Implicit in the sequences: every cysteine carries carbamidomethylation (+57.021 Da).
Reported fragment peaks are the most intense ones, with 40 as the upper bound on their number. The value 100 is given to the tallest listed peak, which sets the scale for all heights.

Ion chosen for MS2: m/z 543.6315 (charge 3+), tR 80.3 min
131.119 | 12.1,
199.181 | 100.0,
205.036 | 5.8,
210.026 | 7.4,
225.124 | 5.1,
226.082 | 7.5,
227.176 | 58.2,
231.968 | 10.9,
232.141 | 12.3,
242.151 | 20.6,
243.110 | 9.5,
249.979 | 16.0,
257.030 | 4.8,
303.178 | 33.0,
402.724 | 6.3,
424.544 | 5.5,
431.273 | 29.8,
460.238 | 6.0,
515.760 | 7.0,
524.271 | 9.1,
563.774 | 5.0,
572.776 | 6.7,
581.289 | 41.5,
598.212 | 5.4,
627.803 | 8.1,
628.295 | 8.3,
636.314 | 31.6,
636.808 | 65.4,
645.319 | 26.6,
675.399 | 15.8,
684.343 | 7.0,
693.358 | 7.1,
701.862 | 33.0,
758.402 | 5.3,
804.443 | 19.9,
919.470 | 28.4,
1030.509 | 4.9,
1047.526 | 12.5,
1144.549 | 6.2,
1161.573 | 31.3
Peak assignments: y2 +GR (232.141); y3 +A (303.178); y4 +K (431.273); y6 +MI (675.399); y7 +E (804.443); y7 2+ (402.724); y8 +D (919.470); y8 2+ (460.238); y9 +Q (1047.526); y9 2+ (524.271); y10 +N (1161.573); y10 2+ (581.289); y11 2+ +Q (645.319); y12 2+ +I (701.862); y13 2+ +L (758.402); b2 +LL (227.176); y9-NH3 (1030.509); y10-NH3 (1144.549); y10-NH3 2+ (572.776); y11-H2O 2+ (636.314); y11-NH3 2+ (636.808); a2 (199.181); int. IQ (242.151); int. QN (243.110)
Plausible peptides:
- LLIQNQDEMIKAGR: 70%
- LLIQNQDEMLKAGR: 30%
Mass alone cannot separate the I and L versions.

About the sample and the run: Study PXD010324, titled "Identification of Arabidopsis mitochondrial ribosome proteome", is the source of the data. The sample comes from Arabidopsis thaliana. Conditions of this sample: material: purified mitochondria from flowers; dose: 100 mM KCl. Enzyme used for proteolysis: trypsin. Acquisition was done on Q Exactive.